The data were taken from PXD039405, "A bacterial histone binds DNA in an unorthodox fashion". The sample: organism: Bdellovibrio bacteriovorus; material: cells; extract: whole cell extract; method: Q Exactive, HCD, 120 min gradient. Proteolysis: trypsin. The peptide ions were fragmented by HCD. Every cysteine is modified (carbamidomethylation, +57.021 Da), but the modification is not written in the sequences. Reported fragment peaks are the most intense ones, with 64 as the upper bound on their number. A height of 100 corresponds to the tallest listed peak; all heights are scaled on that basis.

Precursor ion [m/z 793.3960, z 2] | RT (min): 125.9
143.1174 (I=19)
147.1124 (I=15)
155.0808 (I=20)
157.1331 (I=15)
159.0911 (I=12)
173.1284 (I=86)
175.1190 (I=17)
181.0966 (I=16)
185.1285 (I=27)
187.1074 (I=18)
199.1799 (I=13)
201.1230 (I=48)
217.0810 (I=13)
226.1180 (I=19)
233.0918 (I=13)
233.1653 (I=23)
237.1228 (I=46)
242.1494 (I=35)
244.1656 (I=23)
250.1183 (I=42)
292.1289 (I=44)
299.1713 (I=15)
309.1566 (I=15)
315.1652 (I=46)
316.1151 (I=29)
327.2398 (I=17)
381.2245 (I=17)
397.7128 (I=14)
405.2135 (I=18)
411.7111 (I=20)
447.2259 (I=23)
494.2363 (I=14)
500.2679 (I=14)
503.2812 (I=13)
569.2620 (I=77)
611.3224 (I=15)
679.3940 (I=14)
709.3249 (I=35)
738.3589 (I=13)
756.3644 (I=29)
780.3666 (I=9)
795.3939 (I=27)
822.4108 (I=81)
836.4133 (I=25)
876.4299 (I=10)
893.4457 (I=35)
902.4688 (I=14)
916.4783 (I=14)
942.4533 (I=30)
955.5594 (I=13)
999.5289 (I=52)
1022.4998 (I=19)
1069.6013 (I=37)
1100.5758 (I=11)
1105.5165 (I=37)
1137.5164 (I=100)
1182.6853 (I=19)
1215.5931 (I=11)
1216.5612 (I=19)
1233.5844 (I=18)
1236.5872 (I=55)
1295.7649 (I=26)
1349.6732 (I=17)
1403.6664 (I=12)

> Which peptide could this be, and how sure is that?
1. LGDHATNIAEDVIFA 0.99

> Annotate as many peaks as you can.
143.12 a2 | 237.12 y2 | 299.17 internal-NIA | 316.12 internal-AED | 411.71 b8++ | 447.23 b9++ | 494.24 b5 | 569.26 b11++ | 709.32 b7 | 822.41 b8 | 876.43 b9-NH3 | 893.45 b9 | 1022.50 b10 | 1137.52 b11 | 1236.59 b12 | 1349.67 b13

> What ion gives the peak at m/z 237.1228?
m/z 237.1228 is y2: the last 2 residues (FA), charge 1+.